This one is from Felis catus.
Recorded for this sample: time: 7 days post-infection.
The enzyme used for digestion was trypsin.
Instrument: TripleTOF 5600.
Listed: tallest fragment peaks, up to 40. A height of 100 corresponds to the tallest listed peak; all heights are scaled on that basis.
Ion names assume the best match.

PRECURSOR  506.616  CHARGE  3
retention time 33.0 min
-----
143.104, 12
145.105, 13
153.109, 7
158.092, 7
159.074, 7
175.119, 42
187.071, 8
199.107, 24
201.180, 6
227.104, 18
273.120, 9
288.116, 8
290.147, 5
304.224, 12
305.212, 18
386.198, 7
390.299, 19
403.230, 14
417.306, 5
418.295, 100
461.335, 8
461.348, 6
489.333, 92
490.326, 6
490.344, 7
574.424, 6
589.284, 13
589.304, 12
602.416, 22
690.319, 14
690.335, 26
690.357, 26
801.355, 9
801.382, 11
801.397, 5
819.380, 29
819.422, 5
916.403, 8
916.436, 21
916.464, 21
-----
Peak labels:
ion	m/z
y1-NH3	158.092
y1	175.119
internal-GE	187.071
internal-PE-CO	199.107
internal-PE	227.104
y2-NH3	273.120
y2	290.147
intact tag	305.212
y3-NH3	386.198
a1	390.299
y3	403.230
b1	418.295
a2	461.335
b2	489.333
a3	574.424
y5	589.304
b3	602.416
y6	690.335
y7-H2O	801.382
y7	819.380
y8	916.436
Peptide call: (itraq8)-LALPETGELDR
Conf.: 0.99
Molecular formula: C59[13C]7H112N17[15N]O22
Explained intensity: 72%
Protein: Matrix metalloproteinase-9 (MMP9, A0ABI7XZ80)
Taxon: Felis catus
Precursor neutral mass: 1516.826 Da
Order not fixed by the main ion series: G7-E8